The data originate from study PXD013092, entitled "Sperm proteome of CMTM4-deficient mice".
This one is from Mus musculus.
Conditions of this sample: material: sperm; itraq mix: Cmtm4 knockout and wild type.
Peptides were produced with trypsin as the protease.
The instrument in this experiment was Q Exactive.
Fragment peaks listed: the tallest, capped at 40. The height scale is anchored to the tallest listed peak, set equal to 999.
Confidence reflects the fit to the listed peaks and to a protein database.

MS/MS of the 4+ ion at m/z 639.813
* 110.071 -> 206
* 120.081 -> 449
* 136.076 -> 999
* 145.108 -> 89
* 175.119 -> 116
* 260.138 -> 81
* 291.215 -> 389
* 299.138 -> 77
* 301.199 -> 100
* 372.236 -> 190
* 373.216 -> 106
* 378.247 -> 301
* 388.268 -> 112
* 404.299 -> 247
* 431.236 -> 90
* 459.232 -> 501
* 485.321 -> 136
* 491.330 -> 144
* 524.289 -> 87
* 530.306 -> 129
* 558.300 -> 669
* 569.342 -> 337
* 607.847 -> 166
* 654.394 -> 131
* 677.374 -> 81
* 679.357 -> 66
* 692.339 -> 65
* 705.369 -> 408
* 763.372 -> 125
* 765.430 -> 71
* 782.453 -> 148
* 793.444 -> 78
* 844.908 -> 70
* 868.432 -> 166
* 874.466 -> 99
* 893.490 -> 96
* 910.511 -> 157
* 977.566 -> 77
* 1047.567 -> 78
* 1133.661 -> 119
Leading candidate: (+144.10)-EGQVFYYAEDYHQQYLSK(+144.10) (prob. 99%)
Explained intensity: 72%
Backbone bonds with an ion: 12 of 17
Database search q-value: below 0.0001
Protein: Mitochondrial peptide methionine sulfoxide reductase (Msra, Q9D6Y7)
Residues: 195-212
Explained peaks: {"110.071": "Imm-H", "120.081": "Imm-F", "136.076": "Imm-Y", "145.108": "intact tag", "291.215": "y1", "378.247": "y2", "431.236": "a3", "459.232": "b3", "491.330": "y3", "524.289": "y7++", "530.306": "a4", "558.300": "b4", "654.394": "y4", "677.374": "a5", "705.369": "b5", "763.372": "y11++", "765.430": "y5-NH3", "782.453": "y5", "844.908": "y12++", "868.432": "b6", "893.490": "y6-NH3", "910.511": "y6", "1047.567": "y7"}